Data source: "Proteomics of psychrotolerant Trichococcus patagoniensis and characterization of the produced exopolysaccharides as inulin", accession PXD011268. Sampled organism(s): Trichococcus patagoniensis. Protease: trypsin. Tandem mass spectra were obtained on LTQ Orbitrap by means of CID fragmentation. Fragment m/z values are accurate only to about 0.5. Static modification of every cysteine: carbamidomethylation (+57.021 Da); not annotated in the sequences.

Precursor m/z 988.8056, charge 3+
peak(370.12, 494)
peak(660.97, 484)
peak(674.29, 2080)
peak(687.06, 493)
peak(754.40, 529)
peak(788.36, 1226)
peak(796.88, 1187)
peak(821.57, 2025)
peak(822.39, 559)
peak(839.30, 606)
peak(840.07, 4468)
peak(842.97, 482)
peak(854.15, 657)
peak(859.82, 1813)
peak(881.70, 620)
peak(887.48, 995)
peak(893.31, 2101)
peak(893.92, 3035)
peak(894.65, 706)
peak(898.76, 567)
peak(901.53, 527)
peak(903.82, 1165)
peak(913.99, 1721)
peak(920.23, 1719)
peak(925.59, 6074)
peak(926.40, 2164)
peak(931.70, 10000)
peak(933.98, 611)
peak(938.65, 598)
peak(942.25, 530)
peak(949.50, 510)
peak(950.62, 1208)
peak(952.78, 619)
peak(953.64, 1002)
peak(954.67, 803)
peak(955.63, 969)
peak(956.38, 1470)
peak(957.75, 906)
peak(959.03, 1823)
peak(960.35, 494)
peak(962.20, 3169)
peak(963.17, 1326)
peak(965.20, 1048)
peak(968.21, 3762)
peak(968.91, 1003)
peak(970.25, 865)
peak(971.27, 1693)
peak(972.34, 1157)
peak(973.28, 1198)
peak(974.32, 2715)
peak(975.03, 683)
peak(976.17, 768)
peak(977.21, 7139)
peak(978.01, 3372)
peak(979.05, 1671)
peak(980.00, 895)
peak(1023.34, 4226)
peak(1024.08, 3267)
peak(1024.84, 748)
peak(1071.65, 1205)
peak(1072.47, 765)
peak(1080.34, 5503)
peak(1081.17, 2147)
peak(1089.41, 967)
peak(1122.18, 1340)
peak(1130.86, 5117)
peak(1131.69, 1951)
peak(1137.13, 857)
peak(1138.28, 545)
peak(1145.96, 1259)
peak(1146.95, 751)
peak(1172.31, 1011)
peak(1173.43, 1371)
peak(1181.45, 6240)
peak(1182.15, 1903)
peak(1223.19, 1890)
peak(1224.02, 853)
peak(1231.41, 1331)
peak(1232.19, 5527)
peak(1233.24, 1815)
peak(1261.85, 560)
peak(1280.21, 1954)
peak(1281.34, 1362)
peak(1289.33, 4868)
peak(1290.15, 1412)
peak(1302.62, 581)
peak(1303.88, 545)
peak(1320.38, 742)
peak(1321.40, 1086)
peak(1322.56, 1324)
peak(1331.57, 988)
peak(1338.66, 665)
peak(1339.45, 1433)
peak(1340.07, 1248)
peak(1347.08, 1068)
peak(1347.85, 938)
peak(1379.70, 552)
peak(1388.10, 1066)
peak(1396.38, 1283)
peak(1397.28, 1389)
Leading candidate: TANTNTTTNAPAKSNRPSYGQ[Deamidated]NSGGSNPR [medium]; else TANTNTTTNAPAKSNRPSYGQN[Deamidated]SGGSNPR [very low]
Localization is not certain.
Measured neutral mass: 2963.395 Da
Interpreted peaks under the best match: 370.12 b4-H2O | 674.29 y7 | 840.07 y16 2+ | 901.53 b9-H2O | 903.82 y17 2+ | 931.70 y27 3+ | 956.38 y10-H2O | 974.32 y10 | 1023.34 y20 2+ | 1080.34 y21 2+ or b21-H2O 2+ | 1089.41 b21 2+ | 1130.86 y22 2+ | 1145.96 b22 2+ | 1181.45 y23 2+ | 1232.19 y24 2+ | 1289.33 y25 2+ | 1321.40 y13 | 1340.07 y26 2+ | 1347.08 b27 2+